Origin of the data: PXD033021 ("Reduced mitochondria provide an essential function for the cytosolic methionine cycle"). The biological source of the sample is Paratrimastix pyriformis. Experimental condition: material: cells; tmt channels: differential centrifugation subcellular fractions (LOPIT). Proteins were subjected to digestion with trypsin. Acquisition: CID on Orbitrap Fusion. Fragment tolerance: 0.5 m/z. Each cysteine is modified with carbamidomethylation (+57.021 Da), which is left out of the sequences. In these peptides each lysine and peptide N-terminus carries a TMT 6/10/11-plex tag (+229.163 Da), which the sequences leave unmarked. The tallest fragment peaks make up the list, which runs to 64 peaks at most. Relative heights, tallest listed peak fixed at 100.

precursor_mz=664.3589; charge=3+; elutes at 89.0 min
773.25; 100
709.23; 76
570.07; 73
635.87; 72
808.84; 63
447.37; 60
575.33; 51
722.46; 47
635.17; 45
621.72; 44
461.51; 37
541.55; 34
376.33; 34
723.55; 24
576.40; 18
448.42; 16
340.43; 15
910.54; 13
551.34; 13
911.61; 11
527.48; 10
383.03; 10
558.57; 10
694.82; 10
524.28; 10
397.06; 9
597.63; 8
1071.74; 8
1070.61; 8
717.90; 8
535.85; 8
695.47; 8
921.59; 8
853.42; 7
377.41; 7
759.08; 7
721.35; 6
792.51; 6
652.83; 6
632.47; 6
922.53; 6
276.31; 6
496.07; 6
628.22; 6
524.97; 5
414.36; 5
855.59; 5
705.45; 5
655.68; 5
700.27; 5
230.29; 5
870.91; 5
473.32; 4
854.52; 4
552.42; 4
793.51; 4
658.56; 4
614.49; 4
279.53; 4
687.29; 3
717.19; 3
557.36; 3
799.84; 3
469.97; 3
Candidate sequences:
#1 AIHAGLECGMFQAK (very high)
Elemental formula: C82[13C]8H145N21[15N]2O23S2; Precursor mass error: +0.7 ppm; Backbone bonds with an ion: 11 of 13; Protein: Aminoacyl-histidine dipeptidase (PAPYR_4967, A0ABQ8UIW2); Protein positions: 441-454; Protein's organism: Paratrimastix pyriformis
Fragment ions:
| m/z | ion |
|---|---|
| 773.25 | b12++ |
| 709.23 | b11++ |
| 570.07 | b9++ |
| 808.84 | b13++ |
| 447.37 | y2+ |
| 575.33 | y3+ |
| 722.46 | y4+ |
| 635.17 | b10++ |
| 461.51 | b7++ |
| 541.55 | b8++ |
| 376.33 | y1+ |
| 723.55 | y4+ isotope |
| 576.40 | y3+ isotope |
| 448.42 | y2+ isotope |
| 340.43 | b5++ |
| 910.54 | y6+ |
| 551.34 | b3+ |
| 397.06 | b6++ |
| 1070.61 | y7+ |
| 535.85 | y7++ |
| 921.59 | b7+ |
| 853.42 | y5+ |
| 377.41 | y1+ isotope |
| 792.51 | b6+ |
| 922.53 | b7+ isotope |
| 276.31 | b3++ |
| 414.36 | b2+ |
| 705.45 | y4-NH3+ |
| 854.52 | y5+ isotope |
| 552.42 | b3+ isotope |
| 557.36 | y3-H2O+ |